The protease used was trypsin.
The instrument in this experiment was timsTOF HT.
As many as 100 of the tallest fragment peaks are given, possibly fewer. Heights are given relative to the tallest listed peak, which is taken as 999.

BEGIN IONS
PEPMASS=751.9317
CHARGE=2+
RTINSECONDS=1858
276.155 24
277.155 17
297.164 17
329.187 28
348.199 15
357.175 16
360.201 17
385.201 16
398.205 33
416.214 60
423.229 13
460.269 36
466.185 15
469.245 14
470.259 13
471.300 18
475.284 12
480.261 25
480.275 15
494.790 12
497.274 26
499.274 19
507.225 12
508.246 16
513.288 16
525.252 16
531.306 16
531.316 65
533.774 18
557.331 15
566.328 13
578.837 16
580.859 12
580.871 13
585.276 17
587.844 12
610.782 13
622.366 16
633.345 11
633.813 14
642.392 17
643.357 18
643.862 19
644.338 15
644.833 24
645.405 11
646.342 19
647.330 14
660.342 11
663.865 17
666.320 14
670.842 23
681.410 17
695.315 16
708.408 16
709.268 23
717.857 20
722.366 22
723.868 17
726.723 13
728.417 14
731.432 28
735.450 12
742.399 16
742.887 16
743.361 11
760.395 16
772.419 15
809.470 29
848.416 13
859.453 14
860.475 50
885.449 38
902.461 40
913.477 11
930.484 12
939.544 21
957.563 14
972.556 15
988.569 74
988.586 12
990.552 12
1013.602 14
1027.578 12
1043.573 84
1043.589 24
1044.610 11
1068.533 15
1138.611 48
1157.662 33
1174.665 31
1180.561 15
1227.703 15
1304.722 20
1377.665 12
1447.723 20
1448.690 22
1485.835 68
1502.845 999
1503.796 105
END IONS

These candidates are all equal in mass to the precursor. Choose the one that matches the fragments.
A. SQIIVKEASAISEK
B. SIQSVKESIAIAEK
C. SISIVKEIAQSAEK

Best fit: B

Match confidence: confident, 99%
Fragment assignments: y2+ at 276.155, y4+ at 460.269, y5+ at 531.316, y7+ at 731.432, y8+ at 860.475, y9+ at 988.569, y9++ at 494.790, y11+ at 1174.665, y11++ at 587.844, y13++ at 708.408, b3+ at 329.187, b4+ at 416.214, b7+ at 772.419, b8+ at 859.453, b10+ at 1043.573, b11++ at 578.837, b12+ at 1227.703, y11-NH3+ at 1157.662, y12-NH3++ at 643.357, b4-H2O+ at 398.205, b5-H2O+ at 497.274, b10-H2O++ at 513.288, parent+ at 1502.845, y12-NH3++ M+1 at 643.862